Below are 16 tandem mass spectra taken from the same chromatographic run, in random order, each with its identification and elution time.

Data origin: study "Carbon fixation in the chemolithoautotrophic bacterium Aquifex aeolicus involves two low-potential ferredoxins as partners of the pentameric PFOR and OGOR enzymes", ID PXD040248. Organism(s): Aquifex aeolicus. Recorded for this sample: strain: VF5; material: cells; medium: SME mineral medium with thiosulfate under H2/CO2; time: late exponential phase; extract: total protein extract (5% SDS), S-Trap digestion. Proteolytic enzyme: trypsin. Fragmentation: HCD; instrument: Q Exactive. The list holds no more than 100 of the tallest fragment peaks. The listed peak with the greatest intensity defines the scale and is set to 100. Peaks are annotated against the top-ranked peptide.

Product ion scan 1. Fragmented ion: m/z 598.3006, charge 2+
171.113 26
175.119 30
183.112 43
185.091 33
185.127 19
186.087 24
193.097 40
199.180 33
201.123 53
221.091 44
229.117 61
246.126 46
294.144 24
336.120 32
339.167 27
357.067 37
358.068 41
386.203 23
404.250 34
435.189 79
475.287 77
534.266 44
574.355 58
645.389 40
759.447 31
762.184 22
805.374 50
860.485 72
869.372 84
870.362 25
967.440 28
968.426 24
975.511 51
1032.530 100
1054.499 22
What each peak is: y(4) 404.250, y(5) 475.287, y(6) 574.355, y(7) 645.389, y(9) 860.485, y(10) 975.511, y(11) 1032.530, b(2) 221.091, b(3) 336.120, a(2) 193.097, internal TNAV 386.203
Rank 1: YGDTNAVASGLK
Assignment confidence: 99%
RT (min): 59.5

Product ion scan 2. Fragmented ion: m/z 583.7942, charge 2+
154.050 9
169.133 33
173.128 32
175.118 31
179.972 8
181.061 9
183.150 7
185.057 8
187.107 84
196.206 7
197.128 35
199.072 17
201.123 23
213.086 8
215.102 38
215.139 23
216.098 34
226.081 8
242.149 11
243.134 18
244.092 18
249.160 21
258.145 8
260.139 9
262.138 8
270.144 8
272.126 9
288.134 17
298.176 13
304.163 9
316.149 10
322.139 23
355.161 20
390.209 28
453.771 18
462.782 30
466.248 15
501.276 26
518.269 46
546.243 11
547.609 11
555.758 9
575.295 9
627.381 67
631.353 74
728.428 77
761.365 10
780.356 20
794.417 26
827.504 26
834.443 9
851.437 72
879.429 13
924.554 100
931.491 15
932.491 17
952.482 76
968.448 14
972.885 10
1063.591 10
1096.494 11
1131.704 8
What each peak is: y(1) 175.118, y(4) 390.209, y(5) 518.269, y(6) 631.353, y(7) 794.417, y(8) 851.437, y(9) 952.482, b(2) 215.102, b(3) 316.149, b(4)-H2O 355.161, a(2) 187.107, internal ASG 216.098, internal VTG 258.145, internal TGY 322.139
Rank 1: DVTGYLQASGR
Assignment confidence: 99%
RT (min): 81.9

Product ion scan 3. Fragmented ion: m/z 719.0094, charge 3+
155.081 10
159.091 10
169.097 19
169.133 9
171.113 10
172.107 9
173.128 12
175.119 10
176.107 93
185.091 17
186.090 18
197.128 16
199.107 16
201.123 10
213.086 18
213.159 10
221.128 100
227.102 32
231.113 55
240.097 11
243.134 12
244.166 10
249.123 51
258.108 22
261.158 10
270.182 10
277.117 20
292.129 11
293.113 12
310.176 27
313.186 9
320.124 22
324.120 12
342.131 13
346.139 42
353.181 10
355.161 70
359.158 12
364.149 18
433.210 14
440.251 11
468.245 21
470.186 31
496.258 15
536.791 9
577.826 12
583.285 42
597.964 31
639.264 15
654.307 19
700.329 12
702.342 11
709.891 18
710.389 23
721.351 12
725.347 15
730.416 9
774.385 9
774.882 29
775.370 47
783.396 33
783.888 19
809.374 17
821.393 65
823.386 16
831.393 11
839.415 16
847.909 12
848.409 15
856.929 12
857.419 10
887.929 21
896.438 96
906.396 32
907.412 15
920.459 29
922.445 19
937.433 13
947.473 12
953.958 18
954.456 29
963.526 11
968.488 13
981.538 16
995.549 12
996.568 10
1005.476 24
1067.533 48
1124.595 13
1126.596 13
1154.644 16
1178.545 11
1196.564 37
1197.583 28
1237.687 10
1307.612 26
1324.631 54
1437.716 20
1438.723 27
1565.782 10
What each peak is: y(2) 310.176, y(3) 496.258, y(4) 583.285, y(6) 821.393, y(7) 920.459, y(8) 1067.533, y(9) 1196.564, y(10) 1324.631, y(11) 1437.716, y(12) 1565.782, y(12)^2 783.396, y(13)^2 847.909, y(14)^2 896.438, y(14)^3 597.964, y(15)^2 953.958, b(2) 249.123, b(3) 364.149, b(7) 831.393, y(5)-H2O 702.342, y(9)-H2O 1178.545, y(10)-NH3 1307.612, y(10)-NH3^2 654.307, y(12)-H2O^2 774.385, y(12)-NH3^2 774.882, y(14)-NH3^2 887.929, b(2)-H2O 231.113, b(3)-H2O 346.139, a(2) 221.128, internal VT-CO 173.128, internal DP-CO 185.091, internal PE-CO 199.107, internal VT 201.123, internal DP 213.086, internal PE 227.102, internal EQ-H2O 240.097, internal EQ 258.108, internal EF 277.117, internal DPE-H2O 324.120, internal DPE 342.131, internal PEQ 355.161, internal PEQI 468.245, internal DPEQ 470.186, internal PEQIQE 725.347, W immonium 159.091, y(13)^2+i 848.409, y(15)^2+i 954.456, y(11)+i 1438.723
Rank 1: FTDPEQIQEFVTHSWYK
Assignment confidence: 99%
RT (min): 134.6

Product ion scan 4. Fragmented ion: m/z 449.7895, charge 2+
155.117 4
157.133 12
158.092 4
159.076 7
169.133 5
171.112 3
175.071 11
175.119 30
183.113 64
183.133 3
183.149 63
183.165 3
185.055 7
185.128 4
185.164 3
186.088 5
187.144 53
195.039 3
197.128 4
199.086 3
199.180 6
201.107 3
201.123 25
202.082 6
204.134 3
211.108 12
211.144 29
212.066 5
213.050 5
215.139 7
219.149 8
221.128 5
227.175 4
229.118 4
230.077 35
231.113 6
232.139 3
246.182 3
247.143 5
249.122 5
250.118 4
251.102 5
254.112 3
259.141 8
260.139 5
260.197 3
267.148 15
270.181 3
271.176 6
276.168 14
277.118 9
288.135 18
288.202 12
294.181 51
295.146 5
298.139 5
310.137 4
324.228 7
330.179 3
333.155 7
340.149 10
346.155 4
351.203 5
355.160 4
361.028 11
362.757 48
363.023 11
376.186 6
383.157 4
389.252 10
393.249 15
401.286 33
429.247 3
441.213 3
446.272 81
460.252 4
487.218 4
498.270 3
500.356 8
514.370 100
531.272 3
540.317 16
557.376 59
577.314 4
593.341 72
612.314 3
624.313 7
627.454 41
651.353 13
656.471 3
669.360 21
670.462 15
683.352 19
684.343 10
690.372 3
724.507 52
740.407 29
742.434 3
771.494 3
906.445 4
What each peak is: y(1) 175.119, y(2) 288.202, y(3) 401.286, y(4) 514.370, y(5) 627.454, y(6) 724.507, y(6)^2 362.757, b(2) 175.071, y(1)-NH3 158.092, y(2)-NH3 271.176, b(3)-H2O 254.112, internal PIL 324.228
Rank 1: SSPILILR
Assignment confidence: 99%
RT (min): 94.7

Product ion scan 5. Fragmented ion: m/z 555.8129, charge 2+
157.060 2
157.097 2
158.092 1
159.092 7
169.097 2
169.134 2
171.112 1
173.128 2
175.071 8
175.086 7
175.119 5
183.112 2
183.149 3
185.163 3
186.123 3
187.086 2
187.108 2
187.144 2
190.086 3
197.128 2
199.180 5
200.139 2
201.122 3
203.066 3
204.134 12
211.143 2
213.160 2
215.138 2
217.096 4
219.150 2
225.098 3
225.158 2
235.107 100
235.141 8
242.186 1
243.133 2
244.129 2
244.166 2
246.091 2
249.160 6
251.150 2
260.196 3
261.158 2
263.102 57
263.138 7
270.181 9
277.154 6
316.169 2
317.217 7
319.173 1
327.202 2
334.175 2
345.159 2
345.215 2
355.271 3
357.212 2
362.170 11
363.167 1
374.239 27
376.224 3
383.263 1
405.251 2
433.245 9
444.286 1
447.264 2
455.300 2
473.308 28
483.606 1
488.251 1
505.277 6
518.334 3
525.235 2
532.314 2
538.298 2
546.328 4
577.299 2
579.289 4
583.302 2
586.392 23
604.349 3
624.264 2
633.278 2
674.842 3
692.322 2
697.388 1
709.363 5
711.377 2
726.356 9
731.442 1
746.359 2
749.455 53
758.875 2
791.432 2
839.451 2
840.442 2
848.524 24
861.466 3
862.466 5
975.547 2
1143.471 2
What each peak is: y(2) 204.134, y(3) 317.217, y(4) 374.239, y(5) 473.308, y(6) 586.392, y(7) 749.455, y(8) 848.524, b(2) 263.102, b(3) 362.170, b(4) 525.235, y(2)-H2O 186.123, y(2)-NH3 187.108, y(4)-NH3 357.212, a(2) 235.107, a(3) 334.175, internal VG 157.097, internal GL 171.112, internal IV-CO 185.163, internal IV 213.160, internal VY-CO 235.141, internal YI-CO 249.160, internal VY 263.138, internal IVG 270.181, internal YI 277.154, internal VGLG 327.202, internal VYI 376.224, internal IVGL 383.263, internal YIVG 433.245
Rank 1: DFVYIVGLGK
Assignment confidence: 99%
RT (min): 131.0

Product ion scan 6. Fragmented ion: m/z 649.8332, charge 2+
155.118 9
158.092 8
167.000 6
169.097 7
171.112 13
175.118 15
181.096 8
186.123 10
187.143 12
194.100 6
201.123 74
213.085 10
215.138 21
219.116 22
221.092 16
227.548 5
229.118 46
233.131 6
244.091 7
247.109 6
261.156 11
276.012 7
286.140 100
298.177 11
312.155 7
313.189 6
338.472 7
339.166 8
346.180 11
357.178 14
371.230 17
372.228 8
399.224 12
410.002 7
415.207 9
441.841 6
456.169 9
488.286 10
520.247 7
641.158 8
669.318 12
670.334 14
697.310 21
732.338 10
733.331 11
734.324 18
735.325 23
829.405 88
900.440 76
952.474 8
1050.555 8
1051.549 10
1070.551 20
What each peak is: y(2) 261.156, y(4) 488.286, y(7) 829.405, y(7)^2 415.207, y(8) 900.440, y(10) 1070.551, b(2) 229.118, b(3) 286.140, b(4) 399.224, a(2) 201.123, a(4) 371.230, internal AP 169.097, internal LG 171.112, internal PD 213.085, internal EN 244.091, internal ENL-H2O 339.166, internal ENL 357.178, internal PDEN 456.169
Rank 1: DLGIAPDENLNK
Assignment confidence: 99%
RT (min): 87.6

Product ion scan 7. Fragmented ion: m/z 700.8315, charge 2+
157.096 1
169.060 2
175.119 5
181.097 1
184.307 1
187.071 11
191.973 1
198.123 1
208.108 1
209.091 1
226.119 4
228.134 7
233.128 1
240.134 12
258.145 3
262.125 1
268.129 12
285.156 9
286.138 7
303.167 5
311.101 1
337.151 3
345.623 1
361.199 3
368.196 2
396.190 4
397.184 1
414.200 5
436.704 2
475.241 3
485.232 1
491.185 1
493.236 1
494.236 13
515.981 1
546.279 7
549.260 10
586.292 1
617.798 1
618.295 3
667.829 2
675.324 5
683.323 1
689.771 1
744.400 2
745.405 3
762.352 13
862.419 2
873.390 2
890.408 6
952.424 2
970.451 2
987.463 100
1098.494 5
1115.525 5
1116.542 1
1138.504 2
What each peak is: y(1) 175.119, y(2) 361.199, y(3) 475.241, y(4) 546.279, y(5) 675.324, y(6) 762.352, y(7) 890.408, y(8) 987.463, y(8)^2 494.236, y(9) 1115.525, b(2) 187.071, b(3) 286.138, b(4) 414.200, y(7)-NH3 873.390, y(7)-H2O^2 436.704, y(8)-H2O^2 485.232, y(9)-NH3 1098.494, y(9)-H2O^2 549.260, b(2)-H2O 169.060, b(3)-H2O 268.129, b(4)-H2O 396.190, b(5)-H2O 493.236, a(3) 258.145, internal GV 157.096, internal QP-CO 198.123, internal QP 226.119, internal VQ 228.134, internal GVQ 285.156
Rank 1: EGVQPQSEANWR
Assignment confidence: 99%
RT (min): 62.0

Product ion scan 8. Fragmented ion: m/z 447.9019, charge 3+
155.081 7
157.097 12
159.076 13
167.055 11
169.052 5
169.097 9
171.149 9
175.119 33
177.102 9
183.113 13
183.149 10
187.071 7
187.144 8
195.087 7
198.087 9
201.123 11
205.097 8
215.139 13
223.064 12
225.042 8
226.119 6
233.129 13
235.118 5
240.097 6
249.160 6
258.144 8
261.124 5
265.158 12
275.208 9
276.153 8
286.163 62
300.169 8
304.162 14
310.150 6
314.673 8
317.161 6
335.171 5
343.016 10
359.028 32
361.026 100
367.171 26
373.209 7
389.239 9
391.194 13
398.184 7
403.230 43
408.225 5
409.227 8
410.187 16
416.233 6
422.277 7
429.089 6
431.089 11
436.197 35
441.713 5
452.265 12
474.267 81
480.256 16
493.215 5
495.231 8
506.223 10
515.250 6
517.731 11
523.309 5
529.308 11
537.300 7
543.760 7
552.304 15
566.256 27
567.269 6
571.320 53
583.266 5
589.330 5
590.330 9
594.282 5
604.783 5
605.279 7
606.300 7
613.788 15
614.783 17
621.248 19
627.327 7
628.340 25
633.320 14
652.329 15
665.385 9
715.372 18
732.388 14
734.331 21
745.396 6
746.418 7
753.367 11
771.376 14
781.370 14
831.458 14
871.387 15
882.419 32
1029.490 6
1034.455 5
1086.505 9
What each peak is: y(1) 175.119, y(2) 304.162, y(3) 403.230, y(4) 474.267, y(5) 571.320, y(5)^2 286.163, y(6) 628.340, y(6)^2 314.673, y(7) 715.372, b(3) 310.150, b(4) 367.171, b(5) 480.256, b(6) 627.327, b(8) 771.376, b(2)-H2O 155.081, b(8)-H2O 753.367, a(5) 452.265, internal GPA 226.119
Rank 1: ATHGIFSGPAVER
Assignment confidence: 99%
RT (min): 64.2

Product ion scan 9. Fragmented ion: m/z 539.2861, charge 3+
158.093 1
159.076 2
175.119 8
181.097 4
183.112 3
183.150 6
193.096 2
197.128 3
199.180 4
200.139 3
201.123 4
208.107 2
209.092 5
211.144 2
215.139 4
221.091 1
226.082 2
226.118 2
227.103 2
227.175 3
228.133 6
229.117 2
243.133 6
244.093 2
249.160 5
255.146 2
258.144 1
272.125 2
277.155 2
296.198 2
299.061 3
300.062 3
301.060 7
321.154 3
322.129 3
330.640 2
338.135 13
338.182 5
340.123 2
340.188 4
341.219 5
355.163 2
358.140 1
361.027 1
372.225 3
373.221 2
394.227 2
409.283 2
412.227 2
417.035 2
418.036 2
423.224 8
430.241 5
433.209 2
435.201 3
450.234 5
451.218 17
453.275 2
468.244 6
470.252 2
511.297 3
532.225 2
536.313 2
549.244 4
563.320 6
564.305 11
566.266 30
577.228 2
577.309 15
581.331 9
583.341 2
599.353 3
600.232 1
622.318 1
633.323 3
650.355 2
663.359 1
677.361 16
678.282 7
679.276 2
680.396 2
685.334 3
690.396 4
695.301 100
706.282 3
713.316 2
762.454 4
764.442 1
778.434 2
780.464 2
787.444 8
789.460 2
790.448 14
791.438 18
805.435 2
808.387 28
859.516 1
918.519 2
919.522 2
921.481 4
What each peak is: y(1) 175.119, y(2) 338.182, y(4) 566.266, y(5) 695.301, y(6) 808.387, y(7) 921.481, b(2) 226.118, b(3) 355.163, b(4) 468.244, b(5) 581.331, y(1)-NH3 158.093, y(2)-NH3 321.154, y(3)-NH3 435.201, y(4)-NH3 549.244, y(5)-NH3 678.282, b(2)-H2O 208.107, b(2)-NH3 209.092, b(3)-NH3 338.135, b(4)-H2O 450.234, b(4)-NH3 451.218, b(5)-H2O 563.320, b(5)-NH3 564.305, b(6)-H2O 677.361, b(7)-H2O 790.448, b(7)-NH3 791.438, internal LL-CO 199.180, internal LN-CO 200.139, internal EL-CO 215.139, internal EN-H2O 226.082, internal PE 227.103, internal LL 227.175, internal LN 228.133, internal EL 243.133, internal EN 244.093, internal PEL 340.188, internal LLN 341.219, internal PELLNL 680.396
Rank 1: QPELLNLIENNYR
Assignment confidence: 99%
RT (min): 134.8

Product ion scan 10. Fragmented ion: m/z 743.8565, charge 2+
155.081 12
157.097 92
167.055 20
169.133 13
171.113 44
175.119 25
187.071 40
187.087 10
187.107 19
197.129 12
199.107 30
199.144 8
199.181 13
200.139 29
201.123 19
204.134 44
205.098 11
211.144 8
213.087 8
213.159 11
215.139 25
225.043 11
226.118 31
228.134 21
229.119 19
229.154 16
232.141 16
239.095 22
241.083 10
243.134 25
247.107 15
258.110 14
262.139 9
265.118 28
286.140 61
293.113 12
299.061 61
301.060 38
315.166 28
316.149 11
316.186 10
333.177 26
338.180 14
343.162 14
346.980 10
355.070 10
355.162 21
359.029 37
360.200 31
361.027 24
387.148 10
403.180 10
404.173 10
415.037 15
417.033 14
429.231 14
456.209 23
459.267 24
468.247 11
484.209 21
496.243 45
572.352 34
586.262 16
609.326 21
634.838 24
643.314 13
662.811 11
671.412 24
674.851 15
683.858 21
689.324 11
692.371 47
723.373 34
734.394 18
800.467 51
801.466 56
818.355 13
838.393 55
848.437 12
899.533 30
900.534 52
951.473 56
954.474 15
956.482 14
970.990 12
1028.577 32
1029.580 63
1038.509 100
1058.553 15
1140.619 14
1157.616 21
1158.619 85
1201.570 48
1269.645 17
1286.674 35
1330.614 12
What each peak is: y(2) 204.134, y(3) 333.177, y(4) 496.243, y(5) 609.326, y(6) 723.373, y(7) 838.393, y(8) 951.473, y(9) 1038.509, y(10) 1201.570, y(11) 1330.614, b(2) 157.097, b(3) 286.140, y(2)-NH3 187.107, y(3)-H2O 315.166, y(3)-NH3 316.149, internal LDN 343.162
Rank 1: GVEYSLDNLYEGK
Assignment confidence: 99%
RT (min): 113.6

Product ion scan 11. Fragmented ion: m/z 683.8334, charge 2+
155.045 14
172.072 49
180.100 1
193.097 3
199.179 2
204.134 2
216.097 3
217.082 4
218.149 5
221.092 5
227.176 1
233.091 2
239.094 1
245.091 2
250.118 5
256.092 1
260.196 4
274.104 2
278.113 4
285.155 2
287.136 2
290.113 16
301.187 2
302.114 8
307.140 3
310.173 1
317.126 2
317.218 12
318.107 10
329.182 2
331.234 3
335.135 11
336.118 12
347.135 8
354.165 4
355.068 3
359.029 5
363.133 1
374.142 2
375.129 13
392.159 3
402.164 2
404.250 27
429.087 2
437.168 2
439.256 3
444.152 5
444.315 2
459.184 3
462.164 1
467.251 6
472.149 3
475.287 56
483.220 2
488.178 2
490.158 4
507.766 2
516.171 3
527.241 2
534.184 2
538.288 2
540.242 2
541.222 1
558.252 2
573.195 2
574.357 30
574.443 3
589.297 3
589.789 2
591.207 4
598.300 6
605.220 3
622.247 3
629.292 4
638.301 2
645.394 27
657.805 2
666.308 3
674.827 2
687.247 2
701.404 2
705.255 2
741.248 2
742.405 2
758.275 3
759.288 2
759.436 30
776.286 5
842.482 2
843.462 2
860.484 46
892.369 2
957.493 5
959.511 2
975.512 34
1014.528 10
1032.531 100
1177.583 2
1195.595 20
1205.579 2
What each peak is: y(2) 260.196, y(3) 317.218, y(4) 404.250, y(5) 475.287, y(6) 574.357, y(7) 645.394, y(8) 759.436, y(9) 860.484, y(10) 975.512, y(11) 1032.531, y(12) 1195.595, y(12)^2 598.300, b(2) 172.072, b(3) 335.135, b(4) 392.159, y(8)-NH3 742.405, y(9)-NH3 843.462, y(10)-H2O 957.493, y(11)-H2O 1014.528, y(11)-H2O^2 507.766, y(12)-H2O 1177.583, y(12)-H2O^2 589.297, y(12)-NH3^2 589.789, b(2)-NH3 155.045, b(3)-H2O 317.126, b(3)-NH3 318.107, b(4)-H2O 374.142, b(4)-NH3 375.129, b(5)-NH3 490.158, b(6)-NH3 591.207, b(8)-NH3 776.286, a(3) 307.140, p-H2O^2 674.827, internal YG-CO 193.097, internal TN 216.097, internal DT 217.082, internal YG 221.092, internal NY-CO 250.118, internal GDT-H2O 256.092, internal GDT 274.104, internal NY 278.113, internal NAV 285.155, internal TNA 287.136, internal AVAS 329.182, internal YGD 336.118, internal DTNA 402.164, internal YGDT 437.168
Rank 1: GNYGDTNAVASGLK
Assignment confidence: 99%
RT (min): 65.7

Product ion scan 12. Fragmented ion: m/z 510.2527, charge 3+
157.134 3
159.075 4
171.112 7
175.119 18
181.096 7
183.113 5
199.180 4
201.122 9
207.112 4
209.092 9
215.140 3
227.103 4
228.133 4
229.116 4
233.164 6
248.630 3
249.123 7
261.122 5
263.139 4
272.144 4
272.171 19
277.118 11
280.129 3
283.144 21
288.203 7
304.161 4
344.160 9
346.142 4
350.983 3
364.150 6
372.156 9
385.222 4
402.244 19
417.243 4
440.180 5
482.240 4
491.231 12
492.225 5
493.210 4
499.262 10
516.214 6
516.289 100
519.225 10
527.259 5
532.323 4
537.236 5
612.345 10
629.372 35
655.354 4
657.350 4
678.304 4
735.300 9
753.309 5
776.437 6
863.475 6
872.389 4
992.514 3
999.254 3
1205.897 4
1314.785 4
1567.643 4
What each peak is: y(1) 175.119, y(2) 288.203, y(3) 402.244, y(4) 516.289, y(5) 629.372, y(6) 776.437, y(7) 863.475, y(8) 992.514, b(2) 227.103, b(4) 537.236, b(6) 753.309, y(3)-NH3 385.222, y(4)-NH3 499.262, y(5)-NH3 612.345, b(2)-H2O 209.092, b(3)-H2O 372.156, b(4)-H2O 519.225, b(6)-H2O 735.300, internal IN 228.133, internal FE-CO 249.123, internal PY 261.122, internal FE 277.118, internal FES-H2O 346.142, internal FES 364.150, internal YFE 440.180
Rank 1: EPYFESFINNLR
Assignment confidence: 99%
RT (min): 137.7

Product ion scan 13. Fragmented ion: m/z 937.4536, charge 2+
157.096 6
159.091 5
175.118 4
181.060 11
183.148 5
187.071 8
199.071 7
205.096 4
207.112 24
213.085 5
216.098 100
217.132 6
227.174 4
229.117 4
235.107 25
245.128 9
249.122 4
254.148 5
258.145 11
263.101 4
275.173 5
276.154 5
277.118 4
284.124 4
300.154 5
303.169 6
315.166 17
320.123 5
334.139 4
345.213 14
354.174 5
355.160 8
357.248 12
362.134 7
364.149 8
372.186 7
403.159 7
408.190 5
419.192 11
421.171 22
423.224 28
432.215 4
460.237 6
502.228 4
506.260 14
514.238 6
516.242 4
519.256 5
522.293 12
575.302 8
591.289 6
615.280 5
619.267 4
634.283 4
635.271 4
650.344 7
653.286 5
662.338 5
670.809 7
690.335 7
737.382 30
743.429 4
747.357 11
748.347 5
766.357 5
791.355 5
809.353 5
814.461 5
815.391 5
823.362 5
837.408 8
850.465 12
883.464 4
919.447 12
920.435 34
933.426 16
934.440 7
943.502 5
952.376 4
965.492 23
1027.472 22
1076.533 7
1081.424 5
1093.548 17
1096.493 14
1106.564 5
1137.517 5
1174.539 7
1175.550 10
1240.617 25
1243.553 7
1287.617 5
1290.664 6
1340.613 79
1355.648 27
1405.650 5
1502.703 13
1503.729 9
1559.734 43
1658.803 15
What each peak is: y(2) 276.154, y(3) 423.224, y(4) 522.293, y(5) 650.344, y(6) 737.382, y(7) 850.465, y(8) 965.492, y(9) 1093.548, y(10) 1240.617, y(11) 1355.648, y(12) 1502.703, y(13) 1559.734, y(14) 1658.803, b(2) 216.098, b(3) 315.166, b(4) 372.186, b(5) 519.256, b(6) 634.283, b(10) 1137.517, y(2)-H2O 258.145, y(9)-NH3 1076.533, b(2)-NH3 199.071, b(4)-H2O 354.174, b(4)-NH3 355.160, b(5)-NH3 502.228, internal VG 157.096, internal GF 205.096, internal DI 229.117, internal FD-CO 235.107, internal FE-CO 249.122, internal FD 263.101, internal FE 277.118, internal GFD 320.123, internal VGFD 419.192
Rank 1: SQVGFDFQDISQVFEK
Assignment confidence: 99%
RT (min): 140.4

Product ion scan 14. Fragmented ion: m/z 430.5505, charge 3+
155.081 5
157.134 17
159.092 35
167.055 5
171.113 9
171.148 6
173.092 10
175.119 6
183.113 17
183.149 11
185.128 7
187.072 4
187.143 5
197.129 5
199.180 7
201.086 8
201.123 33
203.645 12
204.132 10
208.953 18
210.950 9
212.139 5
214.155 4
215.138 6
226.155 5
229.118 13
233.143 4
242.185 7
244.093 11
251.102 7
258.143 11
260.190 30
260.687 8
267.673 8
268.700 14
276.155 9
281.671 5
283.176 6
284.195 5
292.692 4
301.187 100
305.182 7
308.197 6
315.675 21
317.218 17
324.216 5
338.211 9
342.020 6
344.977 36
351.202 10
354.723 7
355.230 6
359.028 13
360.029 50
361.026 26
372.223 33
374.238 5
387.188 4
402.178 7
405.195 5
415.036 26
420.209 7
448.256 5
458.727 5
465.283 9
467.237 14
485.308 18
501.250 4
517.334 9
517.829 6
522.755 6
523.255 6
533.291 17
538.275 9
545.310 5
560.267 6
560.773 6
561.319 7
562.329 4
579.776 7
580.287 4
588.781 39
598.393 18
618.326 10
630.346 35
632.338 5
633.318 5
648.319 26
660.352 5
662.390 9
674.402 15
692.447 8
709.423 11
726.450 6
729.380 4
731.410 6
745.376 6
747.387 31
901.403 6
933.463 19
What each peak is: y(2) 276.155, y(3) 405.195, y(4) 533.291, y(5) 648.319, y(6) 747.387, y(7) 933.463, y(7)^2 467.237, y(9)^2 560.267, y(10)^2 588.781, b(2) 171.113, y(2)-H2O 258.143, y(3)-H2O 387.188, y(6)-H2O 729.380, y(7)-NH3^2 458.727, y(8)-H2O^2 522.755, y(10)-H2O^2 579.776, internal GGE 244.093, W immonium 159.092, y(8)-H2O^2+i 523.255, y(9)^2+i 560.773
Rank 1: IGGEWVDKEEK
Assignment confidence: 99%
RT (min): 53.0

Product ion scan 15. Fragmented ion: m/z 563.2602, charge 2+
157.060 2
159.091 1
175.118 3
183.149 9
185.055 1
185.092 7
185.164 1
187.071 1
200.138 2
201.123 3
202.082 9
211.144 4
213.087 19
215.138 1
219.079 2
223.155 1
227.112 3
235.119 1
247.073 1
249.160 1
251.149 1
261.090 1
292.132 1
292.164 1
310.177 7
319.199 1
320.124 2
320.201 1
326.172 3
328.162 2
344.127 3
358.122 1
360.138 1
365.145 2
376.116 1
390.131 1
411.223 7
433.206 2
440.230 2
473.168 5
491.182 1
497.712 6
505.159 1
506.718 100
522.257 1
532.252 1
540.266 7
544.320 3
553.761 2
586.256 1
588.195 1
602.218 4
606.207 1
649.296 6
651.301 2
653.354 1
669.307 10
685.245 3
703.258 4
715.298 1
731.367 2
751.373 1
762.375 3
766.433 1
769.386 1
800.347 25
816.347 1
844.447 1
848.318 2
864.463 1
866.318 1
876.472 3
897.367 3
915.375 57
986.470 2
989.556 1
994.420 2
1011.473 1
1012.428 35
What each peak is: y(2) 310.177, y(3) 411.223, y(4) 540.266, y(5) 669.307, y(6) 800.347, y(7) 915.375, y(8) 1012.428, y(8)^2 506.718, b(2) 211.144, b(3) 326.172, b(5) 586.256, b(6) 715.298, b(7) 816.347, y(2)-H2O 292.164, y(4)-H2O 522.257, y(5)-H2O 651.301, y(7)-H2O 897.367, y(8)-H2O 994.420, y(8)-H2O^2 497.712, a(2) 183.149, internal PD-CO 185.092, internal PD 213.087, internal DM-CO 219.079, internal DM 247.073, internal ME 261.090, internal PDM 344.127, internal EET 360.138, internal DME 376.116, internal MEE 390.131, internal PDME 473.168, internal MEET 491.182, internal DMEE 505.159, internal PDMEET 703.258
Rank 1: LPDMEETYK
Assignment confidence: 99%
RT (min): 72.8

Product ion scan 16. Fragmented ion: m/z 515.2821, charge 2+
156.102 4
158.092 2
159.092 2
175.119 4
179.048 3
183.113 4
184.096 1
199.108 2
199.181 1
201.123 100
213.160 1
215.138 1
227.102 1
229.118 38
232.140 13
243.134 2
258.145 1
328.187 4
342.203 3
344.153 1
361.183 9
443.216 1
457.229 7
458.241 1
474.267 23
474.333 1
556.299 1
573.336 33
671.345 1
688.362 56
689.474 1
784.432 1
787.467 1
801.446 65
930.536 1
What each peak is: y(1) 175.119, y(2) 232.140, y(3) 361.183, y(4) 474.267, y(5) 573.336, y(6) 688.362, y(7) 801.446, b(2) 229.118, b(3) 342.203, b(4) 457.229, b(5) 556.299, y(1)-NH3 158.092, y(3)-NH3 344.153, a(2) 201.123, internal VL 213.160, internal LE-CO 215.138, internal LE 243.134, internal LDV 328.187
Rank 1: DILDVLEGR
Assignment confidence: 99%
RT (min): 136.7